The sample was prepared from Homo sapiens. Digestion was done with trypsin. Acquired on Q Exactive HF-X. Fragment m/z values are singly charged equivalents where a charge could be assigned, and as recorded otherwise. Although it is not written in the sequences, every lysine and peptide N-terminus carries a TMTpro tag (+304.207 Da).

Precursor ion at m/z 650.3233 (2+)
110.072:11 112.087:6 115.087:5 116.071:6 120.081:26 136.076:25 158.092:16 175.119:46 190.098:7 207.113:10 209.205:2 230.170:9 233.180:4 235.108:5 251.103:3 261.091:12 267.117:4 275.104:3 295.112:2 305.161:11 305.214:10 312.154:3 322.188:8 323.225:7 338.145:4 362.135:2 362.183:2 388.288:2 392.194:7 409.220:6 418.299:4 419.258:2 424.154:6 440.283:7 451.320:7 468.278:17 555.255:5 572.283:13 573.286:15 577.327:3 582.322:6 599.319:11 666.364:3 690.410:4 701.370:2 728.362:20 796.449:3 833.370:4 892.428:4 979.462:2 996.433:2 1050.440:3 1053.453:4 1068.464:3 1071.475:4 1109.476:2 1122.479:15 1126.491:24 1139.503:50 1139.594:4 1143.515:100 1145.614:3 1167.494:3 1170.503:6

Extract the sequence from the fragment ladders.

The precursor at m/z 650.3233 with charge 2+ has a neutral mass of 1298.632 Da.

Beginning at water plus a proton (19.018), read the y ions from the C-terminus:
y1 175.119: +156.101 = R
y2 322.188: +147.069 = F
y3 409.220: +87.032 = S
y4 572.283: +163.063 = Y
Delta mass, final y ion to intact peptide (MH+): 727.36 = a gap that this step does not resolve

b series from the N-terminal end, starting value H+ (1.007):
b1 468.278: +467.271 = Y with the terminal +304.21
b2 599.319: +131.041 = M
b3 728.362: +129.043 = E

Result: YMEYSFR, 1298.629 Da (calculated).

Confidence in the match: 99%
Peak annotations:
* 175.119 = y1
* 322.188 = y2
* 409.220 = y3
* 572.283 = y4
* 468.278 = b1
* 599.319 = b2
* 728.362 = b3
* 158.092 = y1-NH3
* 305.161 = y2-NH3
* 392.194 = y3-NH3
* 555.255 = y4-NH3
* 440.283 = a1
* 424.154 = internal-MEY
* 112.087 = R-NH3 immonium
* 120.081 = F immonium
* 136.076 = Y immonium
* 305.214 = cleaved tag